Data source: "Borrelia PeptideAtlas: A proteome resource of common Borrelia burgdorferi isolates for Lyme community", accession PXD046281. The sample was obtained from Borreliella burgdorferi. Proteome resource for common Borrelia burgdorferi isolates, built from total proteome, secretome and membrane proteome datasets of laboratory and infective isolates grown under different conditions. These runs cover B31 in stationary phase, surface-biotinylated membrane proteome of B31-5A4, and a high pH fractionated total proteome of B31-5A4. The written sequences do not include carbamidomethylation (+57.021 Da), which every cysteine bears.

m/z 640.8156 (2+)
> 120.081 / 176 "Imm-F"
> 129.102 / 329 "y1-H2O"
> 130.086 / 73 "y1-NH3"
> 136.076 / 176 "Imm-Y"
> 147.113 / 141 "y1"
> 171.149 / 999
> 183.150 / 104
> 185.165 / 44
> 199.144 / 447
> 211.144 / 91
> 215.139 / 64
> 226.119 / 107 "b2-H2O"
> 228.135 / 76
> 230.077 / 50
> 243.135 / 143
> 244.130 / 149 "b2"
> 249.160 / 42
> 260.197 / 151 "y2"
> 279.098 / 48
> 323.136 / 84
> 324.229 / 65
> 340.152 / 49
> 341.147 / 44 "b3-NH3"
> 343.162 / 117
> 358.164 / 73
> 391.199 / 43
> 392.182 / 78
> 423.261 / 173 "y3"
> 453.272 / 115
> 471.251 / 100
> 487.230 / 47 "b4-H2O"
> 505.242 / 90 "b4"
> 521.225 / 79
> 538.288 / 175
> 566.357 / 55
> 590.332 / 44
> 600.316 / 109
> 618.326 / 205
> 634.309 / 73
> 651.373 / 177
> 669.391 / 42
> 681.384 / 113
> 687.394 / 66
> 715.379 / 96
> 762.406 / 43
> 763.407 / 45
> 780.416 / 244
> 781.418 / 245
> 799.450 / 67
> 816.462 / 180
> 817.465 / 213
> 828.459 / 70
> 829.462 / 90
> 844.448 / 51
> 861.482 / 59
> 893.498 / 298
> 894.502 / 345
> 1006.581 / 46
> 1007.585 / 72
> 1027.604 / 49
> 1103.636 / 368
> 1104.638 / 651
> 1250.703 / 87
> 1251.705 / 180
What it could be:
1. N[+0.9840]KNFHESYIK, 55%
2. NKN[+0.9840]FHESYIK, 40%